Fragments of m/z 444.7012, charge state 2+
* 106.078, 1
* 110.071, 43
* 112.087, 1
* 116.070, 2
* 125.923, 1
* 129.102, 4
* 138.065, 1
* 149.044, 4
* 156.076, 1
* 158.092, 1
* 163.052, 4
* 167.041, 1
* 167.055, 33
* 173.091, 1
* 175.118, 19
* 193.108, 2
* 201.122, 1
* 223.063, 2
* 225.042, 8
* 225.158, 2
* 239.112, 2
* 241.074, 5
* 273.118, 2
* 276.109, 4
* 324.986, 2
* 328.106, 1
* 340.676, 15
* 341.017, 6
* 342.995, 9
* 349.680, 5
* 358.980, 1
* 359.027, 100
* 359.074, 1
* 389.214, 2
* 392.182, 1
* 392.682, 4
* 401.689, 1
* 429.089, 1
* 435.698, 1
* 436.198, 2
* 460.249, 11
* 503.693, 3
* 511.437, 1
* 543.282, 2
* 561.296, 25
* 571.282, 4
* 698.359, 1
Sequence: SCHTAVDR (prob. 99%)
PTMs: none
Chemical formula: C34H57N13O13S
Calculated mass: 887.3919 Da
Intensity explained: 39%
Bonds covered: 5 of 7
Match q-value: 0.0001
Observed mass: 887.388 Da
Residues whose order the peaks leave open: S1-C2, V6-D7
Peak identities:
mz,ion
110.071,imm H
112.087,imm R-NH3
158.092,y1-NH3
163.052,a2
175.118,y1
273.118,y2-NH3
328.106,b3
340.676,y6-H2O^2
349.680,y6^2
389.214,y3
392.182,y7-H2O^2
435.698,precursor-H2O^2
460.249,y4
543.282,y5-H2O
561.296,y5
698.359,y6

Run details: The study's record names Mycobacterium tuberculosis and Homo sapiens. Sample details: extract: FASP tryptic digest. Protease for the digest: trypsin. Tandem mass spectra were obtained on Q Exactive by means of HCD fragmentation.